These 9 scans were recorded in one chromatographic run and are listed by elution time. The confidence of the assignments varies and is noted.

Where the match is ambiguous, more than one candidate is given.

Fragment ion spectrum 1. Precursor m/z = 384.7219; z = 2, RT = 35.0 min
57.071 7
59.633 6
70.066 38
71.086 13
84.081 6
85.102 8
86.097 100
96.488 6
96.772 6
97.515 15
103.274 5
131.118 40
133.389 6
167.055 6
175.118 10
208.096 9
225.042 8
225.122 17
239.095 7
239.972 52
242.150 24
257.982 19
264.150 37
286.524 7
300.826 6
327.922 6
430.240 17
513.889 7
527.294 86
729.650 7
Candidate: LQPPSAR
Reliability: 40%
Peak annotations: 70.066 immonium P, 86.097 immonium L/I, 175.118 y1, 225.122 b2-NH3, 242.150 b2, 264.150 y5(2+), 430.240 y4, 527.294 y5

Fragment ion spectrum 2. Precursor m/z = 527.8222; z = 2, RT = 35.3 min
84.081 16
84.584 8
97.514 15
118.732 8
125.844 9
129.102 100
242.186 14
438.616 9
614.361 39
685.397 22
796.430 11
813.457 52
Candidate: KLATQLPQR
Reliability: 60%
Peak annotations: 84.081 immonium K-NH3, 242.186 b2, 796.430 y7-NH3, 813.457 y7

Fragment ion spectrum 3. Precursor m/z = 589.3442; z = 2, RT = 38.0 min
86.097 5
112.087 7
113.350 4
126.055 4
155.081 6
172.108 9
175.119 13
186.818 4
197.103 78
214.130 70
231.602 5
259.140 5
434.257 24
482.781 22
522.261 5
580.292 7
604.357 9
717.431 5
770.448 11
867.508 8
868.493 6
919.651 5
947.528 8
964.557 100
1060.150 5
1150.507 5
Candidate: GRSVLQKFSR
Reliability: 45%
Peak annotations: 86.097 immonium L/I, 112.087 immonium R-NH3, 175.119 y1, 197.103 b2-NH3, 214.130 b2, 482.781 y8(2+), 947.528 y8-NH3, 964.557 y8

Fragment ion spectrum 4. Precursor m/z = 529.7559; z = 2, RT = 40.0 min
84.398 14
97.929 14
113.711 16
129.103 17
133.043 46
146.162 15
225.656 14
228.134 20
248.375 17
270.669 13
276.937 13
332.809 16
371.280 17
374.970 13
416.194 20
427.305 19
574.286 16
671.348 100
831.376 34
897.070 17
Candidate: no peptide assigned

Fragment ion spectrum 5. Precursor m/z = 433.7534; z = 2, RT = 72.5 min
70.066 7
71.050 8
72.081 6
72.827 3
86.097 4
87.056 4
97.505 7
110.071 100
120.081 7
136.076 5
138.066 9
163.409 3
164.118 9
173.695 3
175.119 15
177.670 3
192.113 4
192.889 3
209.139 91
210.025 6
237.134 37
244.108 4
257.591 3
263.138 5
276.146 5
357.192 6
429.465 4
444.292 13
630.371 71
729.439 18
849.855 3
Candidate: HVWGLVR
Reliability: 80%
Peak annotations: 72.081 immonium V, 86.097 immonium L/I, 110.071 immonium H, 175.119 y1, 209.139 a2, 237.134 b2, 244.108 int(WG), 357.192 int(WGL), 444.292 y4, 630.371 y5, 729.439 y6

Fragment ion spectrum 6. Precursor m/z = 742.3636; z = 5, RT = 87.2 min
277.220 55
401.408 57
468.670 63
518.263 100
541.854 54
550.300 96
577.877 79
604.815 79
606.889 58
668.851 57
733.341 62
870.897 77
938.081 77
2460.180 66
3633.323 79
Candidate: unassigned

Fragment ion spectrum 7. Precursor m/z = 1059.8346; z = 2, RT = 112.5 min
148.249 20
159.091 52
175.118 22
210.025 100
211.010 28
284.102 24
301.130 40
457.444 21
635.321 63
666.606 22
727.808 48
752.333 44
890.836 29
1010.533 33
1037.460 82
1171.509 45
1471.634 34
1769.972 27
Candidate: unassigned

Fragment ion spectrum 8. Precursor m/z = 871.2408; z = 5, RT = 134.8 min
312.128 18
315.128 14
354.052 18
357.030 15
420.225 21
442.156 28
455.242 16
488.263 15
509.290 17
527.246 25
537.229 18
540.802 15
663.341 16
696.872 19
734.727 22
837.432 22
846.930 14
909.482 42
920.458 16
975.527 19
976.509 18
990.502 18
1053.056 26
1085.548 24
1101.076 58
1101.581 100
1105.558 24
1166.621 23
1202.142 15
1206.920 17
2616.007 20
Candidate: not identified

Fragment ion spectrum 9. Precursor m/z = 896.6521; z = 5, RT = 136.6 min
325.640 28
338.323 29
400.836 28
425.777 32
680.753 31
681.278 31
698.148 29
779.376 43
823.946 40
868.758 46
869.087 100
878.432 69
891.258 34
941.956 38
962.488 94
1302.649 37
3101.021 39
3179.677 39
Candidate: no confident match

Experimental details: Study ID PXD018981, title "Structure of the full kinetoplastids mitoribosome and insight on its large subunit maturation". The study covers Leishmania tarentolae and Trypanosoma cruzi cruzi. Protease used: trypsin. The peptides were measured on Q Exactive.